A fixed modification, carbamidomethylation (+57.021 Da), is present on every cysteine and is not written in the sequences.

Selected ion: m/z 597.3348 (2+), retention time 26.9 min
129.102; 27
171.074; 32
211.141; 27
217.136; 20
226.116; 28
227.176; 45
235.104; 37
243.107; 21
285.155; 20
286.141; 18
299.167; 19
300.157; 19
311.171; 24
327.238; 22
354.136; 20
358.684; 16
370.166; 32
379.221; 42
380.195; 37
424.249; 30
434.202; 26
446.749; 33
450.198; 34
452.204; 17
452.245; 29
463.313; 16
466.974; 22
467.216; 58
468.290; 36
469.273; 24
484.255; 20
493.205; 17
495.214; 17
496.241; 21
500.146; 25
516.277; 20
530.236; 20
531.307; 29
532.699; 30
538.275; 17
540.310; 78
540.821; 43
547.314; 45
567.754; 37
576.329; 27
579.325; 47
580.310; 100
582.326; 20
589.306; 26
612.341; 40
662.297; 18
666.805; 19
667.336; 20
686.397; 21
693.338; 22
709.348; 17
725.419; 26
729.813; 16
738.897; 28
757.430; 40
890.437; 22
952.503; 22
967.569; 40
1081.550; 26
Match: (carb)-APASVLPAATPR - 35%
Peaks accounted for: 540.31 y11++; 612.34 y6; 370.17 b4; 531.31 y11-H2O++; 725.42 y7; 582.33 b6

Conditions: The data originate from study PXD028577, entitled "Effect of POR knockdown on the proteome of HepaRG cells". Sample origin: Homo sapiens. Protease: trypsin. Spectrometer: 6550 iFunnel Q-TOF LC/MS.